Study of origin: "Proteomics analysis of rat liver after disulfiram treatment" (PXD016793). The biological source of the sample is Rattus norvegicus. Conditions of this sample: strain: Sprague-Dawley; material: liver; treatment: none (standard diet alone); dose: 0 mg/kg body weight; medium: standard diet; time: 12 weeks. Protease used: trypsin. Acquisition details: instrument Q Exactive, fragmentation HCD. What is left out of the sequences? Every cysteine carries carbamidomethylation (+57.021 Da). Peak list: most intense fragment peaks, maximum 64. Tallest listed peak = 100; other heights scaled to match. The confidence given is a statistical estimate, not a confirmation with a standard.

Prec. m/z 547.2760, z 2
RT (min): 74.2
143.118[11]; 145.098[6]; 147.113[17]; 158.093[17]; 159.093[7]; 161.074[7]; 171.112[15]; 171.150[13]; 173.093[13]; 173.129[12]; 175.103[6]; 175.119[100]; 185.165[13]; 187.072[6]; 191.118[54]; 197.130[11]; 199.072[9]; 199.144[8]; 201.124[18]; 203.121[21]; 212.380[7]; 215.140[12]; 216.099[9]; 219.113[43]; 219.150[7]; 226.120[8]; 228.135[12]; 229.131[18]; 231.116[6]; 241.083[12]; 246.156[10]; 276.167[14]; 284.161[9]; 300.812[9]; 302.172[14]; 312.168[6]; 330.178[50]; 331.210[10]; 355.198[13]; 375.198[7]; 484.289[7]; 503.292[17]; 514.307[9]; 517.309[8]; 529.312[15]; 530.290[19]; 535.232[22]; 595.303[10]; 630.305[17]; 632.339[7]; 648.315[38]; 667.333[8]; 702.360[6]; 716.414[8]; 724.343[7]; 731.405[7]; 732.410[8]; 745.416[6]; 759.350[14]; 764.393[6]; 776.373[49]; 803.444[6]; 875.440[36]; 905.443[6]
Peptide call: AFVQLCAER
Estimated confidence: 0.99
Modifications: only the fixed ones
Molecular formula: C47H76N14O14S
Monoisotopic mass: 1092.5386 Da
Explained intensity: 42%
Bond coverage: 6 of 8
Interpreted peaks:
y1	175.12
y3	375.20
y4	535.23
y5	648.32
y6	776.37
y7	875.44
b2	219.11
y1-NH3	158.09
y5-H2O	630.31
y6-NH3	759.35
a2	191.12
internal VQ	228.14